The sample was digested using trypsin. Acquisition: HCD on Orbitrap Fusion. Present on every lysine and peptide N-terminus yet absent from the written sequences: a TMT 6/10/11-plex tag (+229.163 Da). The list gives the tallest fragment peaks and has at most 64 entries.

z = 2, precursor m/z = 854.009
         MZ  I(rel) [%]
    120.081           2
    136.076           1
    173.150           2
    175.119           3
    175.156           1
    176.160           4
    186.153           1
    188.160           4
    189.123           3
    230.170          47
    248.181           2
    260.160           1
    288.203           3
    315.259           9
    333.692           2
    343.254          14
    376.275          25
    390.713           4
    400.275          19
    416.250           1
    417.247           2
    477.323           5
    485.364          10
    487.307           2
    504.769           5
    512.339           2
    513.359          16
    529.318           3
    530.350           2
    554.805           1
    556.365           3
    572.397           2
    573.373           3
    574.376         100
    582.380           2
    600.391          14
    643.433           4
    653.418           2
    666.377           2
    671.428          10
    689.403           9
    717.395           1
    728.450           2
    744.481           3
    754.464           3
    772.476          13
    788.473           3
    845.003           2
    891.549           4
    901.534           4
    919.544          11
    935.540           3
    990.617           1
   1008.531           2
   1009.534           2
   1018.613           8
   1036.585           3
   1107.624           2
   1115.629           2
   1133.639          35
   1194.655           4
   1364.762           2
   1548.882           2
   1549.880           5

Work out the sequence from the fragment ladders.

The precursor at m/z 854.009 with charge 2+ has a neutral mass of 1706.003 Da.

y ladder as read from the C-terminus, with water plus a proton (19.018) as the base:
y1 376.275: +357.257 = K(+229.16)
y2 477.323: +101.048 = T
y3 574.376: +97.053 = P
y4 689.403: +115.027 = D
y5 788.473: +99.070 = V
y6 935.540: +147.067 = F
y7 1036.585: +101.045 = T
y8 1107.624: +71.039 = A
y9 1194.655: +87.031 = S
y11 1364.762: +170.107 = a gap consistent with A + V, or G + L/I
Taking the last y ion from MH+ leaves 342.25 = L/I with the terminal +229.16

Here is the b series, read from the N-terminus and starting from a proton (1.007):
b1 343.254: +342.247 = L/I with the terminal +229.16
b2 400.275: +57.021 = G
b3 513.359: +113.084 = L/I
b4 600.391: +87.032 = S
b5 671.428: +71.037 = A
b6 772.476: +101.048 = T
b7 919.544: +147.068 = F
b8 1018.613: +99.069 = V
b9 1133.639: +115.026 = D
From the last b ion to the whole peptide (MH+ - H2O): 555.36 = a stretch that the mass alone does not identify

Answer: the peptide is LGISATFVDPTK, with calculated mass 1706.002 Da. The steps do not tell L from I, so the letters chosen there are not shown by the ladders.

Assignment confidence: secure
Assignments: 120.081 is imm. F, 230.170 is tag ion, 315.259 is a1, 343.254 is b1, 376.275 is y1, 400.275 is b2, 477.323 is y2, 485.364 is a3, 513.359 is b3, 556.365 is y3-H2O, 572.397 is a4, 574.376 is y3, 582.380 is b4-H2O, 600.391 is b4, 643.433 is a5, 653.418 is b5-H2O, 671.428 is b5, 689.403 is y4, 744.481 is a6, 754.464 is b6-H2O, 772.476 is b6, 788.473 is y5, 845.003 is parent-H2O^2, 891.549 is a7, 901.534 is b7-H2O, 919.544 is b7, 935.540 is y6, 990.617 is a8, 1018.613 is b8, 1036.585 is y7, 1107.624 is y8, 1115.629 is b9-H2O, 1133.639 is b9, 1194.655 is y9, 1364.762 is y11